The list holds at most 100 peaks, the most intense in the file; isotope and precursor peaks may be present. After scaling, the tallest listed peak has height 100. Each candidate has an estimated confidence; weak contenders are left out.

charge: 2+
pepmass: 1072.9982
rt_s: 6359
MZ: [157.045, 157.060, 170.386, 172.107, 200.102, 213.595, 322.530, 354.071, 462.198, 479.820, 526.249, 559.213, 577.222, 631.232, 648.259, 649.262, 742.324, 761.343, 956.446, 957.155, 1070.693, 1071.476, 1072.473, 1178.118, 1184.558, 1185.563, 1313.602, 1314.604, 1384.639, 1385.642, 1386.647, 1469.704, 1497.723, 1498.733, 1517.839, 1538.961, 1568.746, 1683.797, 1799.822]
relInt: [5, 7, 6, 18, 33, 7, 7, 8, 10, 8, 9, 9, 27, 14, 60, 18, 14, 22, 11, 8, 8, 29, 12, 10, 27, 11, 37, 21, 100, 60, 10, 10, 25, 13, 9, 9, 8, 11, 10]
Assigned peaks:
172.107  a2
200.102  b2
462.198  b4
526.249  y4
559.213  b5-H2O
577.222  b5
648.259  b6
649.262  b6 iso1
742.324  y6
761.343  b7
956.446  y8
1184.558  y10
1185.563  y10 iso1
1313.602  y11
1314.604  y11 iso1
1384.639  y12
1385.642  y12 iso1
1386.647  y12 iso2
1497.723  y13
1498.733  y13 iso1
1568.746  y14
1683.797  y15
Peptide call: [Carbamidomethyl]-AAFDDAIAELDTLSEESYK - moderate, 70%; or other - very low, 30%
Observed mass: 2143.982 Da

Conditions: Sample origin: Homo sapiens. Proteins were digested with trypsin. Acquisition details: instrument Orbitrap Fusion Lumos, fragmentation HCD.